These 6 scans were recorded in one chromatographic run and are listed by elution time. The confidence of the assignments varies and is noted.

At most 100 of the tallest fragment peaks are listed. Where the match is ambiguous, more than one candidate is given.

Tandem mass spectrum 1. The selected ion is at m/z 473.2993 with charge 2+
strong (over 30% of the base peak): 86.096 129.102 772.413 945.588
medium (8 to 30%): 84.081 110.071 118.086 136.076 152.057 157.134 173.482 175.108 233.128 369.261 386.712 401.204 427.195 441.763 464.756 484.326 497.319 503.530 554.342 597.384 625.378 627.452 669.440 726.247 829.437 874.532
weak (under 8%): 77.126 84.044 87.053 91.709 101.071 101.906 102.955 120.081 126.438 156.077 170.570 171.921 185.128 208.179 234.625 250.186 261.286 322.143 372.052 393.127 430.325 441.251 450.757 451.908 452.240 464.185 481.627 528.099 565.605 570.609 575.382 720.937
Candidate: unassigned

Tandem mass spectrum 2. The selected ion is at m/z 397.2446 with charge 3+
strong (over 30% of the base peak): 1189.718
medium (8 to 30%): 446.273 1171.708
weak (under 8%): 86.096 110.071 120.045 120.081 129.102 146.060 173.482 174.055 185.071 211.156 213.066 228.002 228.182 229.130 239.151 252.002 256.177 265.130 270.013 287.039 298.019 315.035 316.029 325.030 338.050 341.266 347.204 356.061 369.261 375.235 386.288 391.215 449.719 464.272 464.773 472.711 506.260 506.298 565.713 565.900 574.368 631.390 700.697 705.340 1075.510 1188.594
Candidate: none found

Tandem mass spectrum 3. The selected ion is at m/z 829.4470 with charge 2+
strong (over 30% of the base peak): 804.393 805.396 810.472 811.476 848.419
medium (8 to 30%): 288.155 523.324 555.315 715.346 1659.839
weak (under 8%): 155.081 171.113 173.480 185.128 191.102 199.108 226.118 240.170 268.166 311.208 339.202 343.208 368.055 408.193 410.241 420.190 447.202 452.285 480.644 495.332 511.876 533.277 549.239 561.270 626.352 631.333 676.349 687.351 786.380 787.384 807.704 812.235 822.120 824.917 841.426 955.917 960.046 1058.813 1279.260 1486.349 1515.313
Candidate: unknown

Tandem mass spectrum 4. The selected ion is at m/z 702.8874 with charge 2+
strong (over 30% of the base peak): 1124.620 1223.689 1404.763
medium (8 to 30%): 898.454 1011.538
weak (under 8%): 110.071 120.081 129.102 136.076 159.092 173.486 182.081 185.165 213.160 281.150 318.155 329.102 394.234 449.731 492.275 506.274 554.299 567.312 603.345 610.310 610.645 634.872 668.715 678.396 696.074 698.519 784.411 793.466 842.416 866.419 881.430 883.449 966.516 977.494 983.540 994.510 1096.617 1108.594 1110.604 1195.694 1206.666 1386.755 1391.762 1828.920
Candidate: KIWGGQNGGILVY - very strong, 99%
Assignments: precursor at 1404.76, b12 at 1223.69, b11 at 1124.62, b10 at 1011.54, b9 at 898.45, b12-NH3 at 1206.67, y2 at 281.15, a12 at 1195.69, y1 at 182.08, Imm-Y at 136.08, a10 at 983.54, b10-NH3 at 994.51, Imm-W at 159.09, y3 at 394.23, internal-LV-CO at 185.17, b11-NH3²⁺ at 554.30, b12-H2O²⁺ at 603.35, internal-LV at 213.16, b9²⁺ at 449.73, b10²⁺ at 506.27, b7 at 784.41, b9-NH3 at 881.43

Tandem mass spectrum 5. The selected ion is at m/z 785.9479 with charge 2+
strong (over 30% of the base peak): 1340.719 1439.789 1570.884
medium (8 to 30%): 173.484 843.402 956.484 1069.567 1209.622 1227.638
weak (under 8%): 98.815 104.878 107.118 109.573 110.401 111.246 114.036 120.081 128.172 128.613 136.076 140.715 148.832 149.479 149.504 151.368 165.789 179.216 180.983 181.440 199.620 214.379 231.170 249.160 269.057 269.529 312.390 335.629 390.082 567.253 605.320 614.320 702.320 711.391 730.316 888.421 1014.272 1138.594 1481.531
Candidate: YLSDNHILISALVI - very strong, 98%
Assignments: precursor at 1570.88, b13 at 1439.79, b12 at 1340.72, b11 at 1227.64, b8 at 956.48, b7 at 843.40, b9 at 1069.57, b11-H2O at 1209.62, b6 at 730.32, Imm-Y at 136.08, b11²⁺ at 614.32, b10-H2O at 1138.59, y2 at 231.17, b11-H2O²⁺ at 605.32, a2 at 249.16, b13-H2O²⁺ at 711.39, a6 at 702.32

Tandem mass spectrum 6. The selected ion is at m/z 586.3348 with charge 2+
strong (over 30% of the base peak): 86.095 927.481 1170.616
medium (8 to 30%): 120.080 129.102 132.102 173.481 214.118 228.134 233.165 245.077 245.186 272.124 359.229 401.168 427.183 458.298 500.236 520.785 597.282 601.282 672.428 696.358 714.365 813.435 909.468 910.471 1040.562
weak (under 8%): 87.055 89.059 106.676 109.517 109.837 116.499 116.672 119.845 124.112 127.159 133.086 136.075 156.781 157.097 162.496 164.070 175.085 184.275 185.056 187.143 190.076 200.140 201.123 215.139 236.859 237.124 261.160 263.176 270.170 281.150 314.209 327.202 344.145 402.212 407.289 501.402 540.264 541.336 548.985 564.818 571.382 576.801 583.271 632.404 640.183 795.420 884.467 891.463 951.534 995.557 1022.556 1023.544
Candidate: GVDEVTIVNIL - very strong, 99%
Assignments: b9 at 927.48, Imm-L/I at 86.10, y6 at 672.43, b5 at 500.24, b10 at 1040.56, b7-H2O at 696.36, b7 at 714.37, b8 at 813.44, internal-DE at 245.08, y4 at 458.30, a2 at 129.10, b4 at 401.17, y1 at 132.10, b6 at 601.28, b9-H2O at 909.47, b3 at 272.12, internal-NI at 228.13, y3 at 359.23, internal-VN at 214.12, y2 at 245.19, b10-NH3 at 1023.54, internal-TI-CO at 187.14, b2 at 157.10, b8-H2O at 795.42, internal-NI-CO at 200.14, b10-H2O at 1022.56, internal-TI at 215.14, internal-IVN at 327.20, y5 at 571.38, internal-VDE at 344.15, b6-H2O at 583.27, internal-VTI at 314.21, Imm-N at 87.06, internal-VT at 201.12

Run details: The sample derives from Homo sapiens. Data were acquired on peptides that had not been treated with a protease. Tandem mass spectra were obtained on Orbitrap Fusion.